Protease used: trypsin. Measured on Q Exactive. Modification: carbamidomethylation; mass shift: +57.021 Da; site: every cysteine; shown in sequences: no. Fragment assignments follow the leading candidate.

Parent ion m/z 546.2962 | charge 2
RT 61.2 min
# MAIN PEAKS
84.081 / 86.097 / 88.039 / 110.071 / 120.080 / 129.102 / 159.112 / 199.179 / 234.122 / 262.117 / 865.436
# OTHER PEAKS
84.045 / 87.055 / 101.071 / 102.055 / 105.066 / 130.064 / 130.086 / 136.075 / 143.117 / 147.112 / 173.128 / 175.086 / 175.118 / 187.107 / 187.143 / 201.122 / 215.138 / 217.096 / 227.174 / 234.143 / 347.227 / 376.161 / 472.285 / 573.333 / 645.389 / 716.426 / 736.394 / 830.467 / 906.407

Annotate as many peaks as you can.
y(1)+ +K = 147.11, y(2)+ +S = 234.14, y(3)+ +L = 347.23, y(7)+ = 645.39, y(8)+ +A = 716.43, y(9)+ +N = 830.47, b(2)+ +NF = 262.12, b(3)+ +N = 376.16, y(1)-H2O+ = 129.10, y(1)-NH3+ = 130.09, a(1)+ = 87.06, a(2)+ = 234.12, int. LS-CO = 173.13, int. LS = 201.12, K-NH3 immonium = 84.08, L/I immonium = 86.10, F immonium = 120.08

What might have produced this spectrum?
NFNAVGAALSK - 99%
Probable second peptide in the scan: LLEYTPVTR (2+, m/z 546.31): y(1)+ = 175.12, b(2)+ = 227.17, y(4)+ = 472.29, y(5)+ = 573.33, y(6)+ = 736.39, y(7)+ = 865.44